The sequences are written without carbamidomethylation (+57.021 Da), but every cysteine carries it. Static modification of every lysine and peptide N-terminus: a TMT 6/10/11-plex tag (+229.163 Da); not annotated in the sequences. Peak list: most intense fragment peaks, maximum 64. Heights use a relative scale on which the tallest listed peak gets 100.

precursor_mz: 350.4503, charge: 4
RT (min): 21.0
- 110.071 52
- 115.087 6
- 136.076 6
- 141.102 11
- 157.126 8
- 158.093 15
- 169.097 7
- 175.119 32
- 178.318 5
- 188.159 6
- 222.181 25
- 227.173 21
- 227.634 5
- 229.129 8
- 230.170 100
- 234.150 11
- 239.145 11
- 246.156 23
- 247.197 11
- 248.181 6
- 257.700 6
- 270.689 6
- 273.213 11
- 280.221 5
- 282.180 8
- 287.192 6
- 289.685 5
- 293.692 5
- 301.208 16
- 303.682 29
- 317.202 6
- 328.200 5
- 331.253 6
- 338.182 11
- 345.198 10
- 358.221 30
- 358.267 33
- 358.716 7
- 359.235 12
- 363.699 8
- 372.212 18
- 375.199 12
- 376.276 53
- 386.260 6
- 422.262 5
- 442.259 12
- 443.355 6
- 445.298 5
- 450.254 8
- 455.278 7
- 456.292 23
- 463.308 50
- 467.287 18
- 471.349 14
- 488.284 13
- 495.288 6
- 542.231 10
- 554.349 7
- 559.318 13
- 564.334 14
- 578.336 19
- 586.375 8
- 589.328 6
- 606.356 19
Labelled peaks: 175.12 is y1+ +R, 246.16 is y2+ +A, 375.20 is y3+ +E, 488.28 is y4+ +L, 559.32 is y5+ +A, 287.19 is b1+ +G, 450.25 is b2+ +Y, 606.36 is b3+ +R, 303.68 is b3++, 372.21 is b4++ +H, 158.09 is y1-NH3+, 229.13 is y2-NH3+, 589.33 is b3-NH3+, 363.70 is b4-NH3++, 422.26 is a2+, 282.18 is int(PAL), 110.07 is imm(H), 136.08 is imm(Y), 230.17 is cleaved tag
Proposed peptides:
  GYRHPALEAR (99%)
Molecular formula: C59[13C]4H100N19[15N]O16; Mass error: -0.7 ppm; Bonds covered: 9 of 9; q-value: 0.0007; Source protein: EKC/KEOPS complex subunit TP53RK (TP53RK, Q96S44); Position in protein: 66-75; Protein's organism: Homo sapiens; Observed mass: 1397.772 Da; Residues the ladder does not order: none

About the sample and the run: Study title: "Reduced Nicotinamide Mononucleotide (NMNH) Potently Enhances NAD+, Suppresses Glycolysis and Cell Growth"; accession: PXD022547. Sample: Homo sapiens. Experimental condition: material: cultured cells. Protease used: trypsin. Acquisition: HCD on Orbitrap Fusion Lumos.